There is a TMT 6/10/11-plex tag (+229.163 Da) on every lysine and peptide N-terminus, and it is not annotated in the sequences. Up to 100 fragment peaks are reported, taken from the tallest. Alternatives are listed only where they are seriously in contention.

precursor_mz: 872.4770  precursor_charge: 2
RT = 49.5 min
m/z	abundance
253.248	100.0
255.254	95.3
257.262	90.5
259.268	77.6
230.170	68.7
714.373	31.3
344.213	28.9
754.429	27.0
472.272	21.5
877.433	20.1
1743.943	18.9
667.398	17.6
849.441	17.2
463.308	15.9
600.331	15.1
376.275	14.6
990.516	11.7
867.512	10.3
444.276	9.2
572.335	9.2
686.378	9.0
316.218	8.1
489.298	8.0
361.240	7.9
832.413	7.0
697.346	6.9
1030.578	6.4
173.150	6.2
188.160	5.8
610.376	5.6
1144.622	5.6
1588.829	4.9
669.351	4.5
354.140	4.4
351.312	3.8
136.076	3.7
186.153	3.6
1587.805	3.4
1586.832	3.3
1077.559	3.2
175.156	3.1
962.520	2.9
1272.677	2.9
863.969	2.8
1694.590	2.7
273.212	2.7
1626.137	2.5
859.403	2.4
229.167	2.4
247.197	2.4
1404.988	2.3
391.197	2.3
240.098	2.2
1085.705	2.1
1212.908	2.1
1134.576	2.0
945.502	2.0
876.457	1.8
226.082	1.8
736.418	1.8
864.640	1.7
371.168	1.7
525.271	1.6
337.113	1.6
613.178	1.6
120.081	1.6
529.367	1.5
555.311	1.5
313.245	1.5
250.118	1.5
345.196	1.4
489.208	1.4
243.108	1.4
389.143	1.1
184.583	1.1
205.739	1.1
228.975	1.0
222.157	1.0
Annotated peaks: {"376.275": "y1 +K", "463.308": "y2 +S", "610.376": "y3 +F", "667.398": "y4 +G", "754.429": "y5 +S", "867.512": "y6 +L", "1030.578": "y7 +Y", "1144.622": "y8 +N", "1272.677": "y9 +Q", "344.213": "b1 +N", "472.272": "b2 +Q", "600.331": "b3 +Q", "714.373": "b4 +N", "877.433": "b5 +Y", "990.516": "b6 +L", "1077.559": "b7 +S", "1134.576": "b8 +G", "736.418": "y5-H2O", "697.346": "b4-NH3", "316.218": "a1", "444.276": "a2", "572.335": "a3", "686.378": "a4", "849.441": "a5", "962.520": "a6", "863.969": "precursor-NH3(2+)", "1743.943": "precursor", "371.168": "int QQN", "391.197": "int NYL", "120.081": "Imm-F", "136.076": "Imm-Y", "230.170": "tag ion"}
Peptide call: NQQNYLSGFSK, near certain
Monoisotopic mass: 1742.9357 Da
Share of listed intensity explained: 46%
Precursor neutral mass: 1742.939 Da

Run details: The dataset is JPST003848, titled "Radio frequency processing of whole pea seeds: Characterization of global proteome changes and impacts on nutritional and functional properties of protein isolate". The analysed material came from Lathyrus oleraceus subsp. oleraceus. Experimental condition: material: seed protein isolate. The enzyme used for digestion was trypsin. Spectra were acquired on Q Exactive.